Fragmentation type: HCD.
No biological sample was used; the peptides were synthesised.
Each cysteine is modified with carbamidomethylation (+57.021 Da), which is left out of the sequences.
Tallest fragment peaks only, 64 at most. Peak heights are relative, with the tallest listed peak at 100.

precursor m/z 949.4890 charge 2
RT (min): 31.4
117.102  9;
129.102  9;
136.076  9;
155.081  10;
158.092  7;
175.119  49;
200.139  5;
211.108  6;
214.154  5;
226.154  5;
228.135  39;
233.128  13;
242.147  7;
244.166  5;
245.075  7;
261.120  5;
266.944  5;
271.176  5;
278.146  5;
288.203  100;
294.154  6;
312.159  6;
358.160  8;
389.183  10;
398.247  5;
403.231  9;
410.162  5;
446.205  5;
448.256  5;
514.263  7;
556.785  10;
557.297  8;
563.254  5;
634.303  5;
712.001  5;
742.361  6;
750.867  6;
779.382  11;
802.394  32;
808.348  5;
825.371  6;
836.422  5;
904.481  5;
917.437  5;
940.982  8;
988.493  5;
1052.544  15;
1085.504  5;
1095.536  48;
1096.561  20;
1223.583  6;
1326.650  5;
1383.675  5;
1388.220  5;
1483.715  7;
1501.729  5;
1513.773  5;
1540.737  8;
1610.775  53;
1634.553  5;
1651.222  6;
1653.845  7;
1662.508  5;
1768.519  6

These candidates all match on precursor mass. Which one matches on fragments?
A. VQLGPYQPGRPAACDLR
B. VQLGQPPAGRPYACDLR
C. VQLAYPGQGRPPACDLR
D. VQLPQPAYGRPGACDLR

Answer A: VQLGPYQPGRPAACDLR. The number of matched b and y ions is 12 for A, 10 for B, 8 for C and 8 for D.

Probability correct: 99%
Peak labels: imm Y = 136.076, GP internal = 155.081, y1-17 = 158.092, y1 = 175.119, a2 = 200.139, b2-17 = 211.108, b2 = 228.135, y2-17 = 271.176, y2 = 288.203, PYQ internal = 389.183, b4 = 398.247, y3 = 403.231, GPYQ internal = 446.205, y10(2+) = 556.785, y4 = 563.254, y5 = 634.303, y13-17(2+) = 742.361, y13(2+) = 750.867, y14(2+) = 779.382, y7 = 802.394, p-17(2+) = 940.982, y10-17 = 1095.536, y11-17 = 1223.583, y13-17 = 1483.715, y14-17 = 1540.737, b15 = 1610.775, y15-17 = 1653.845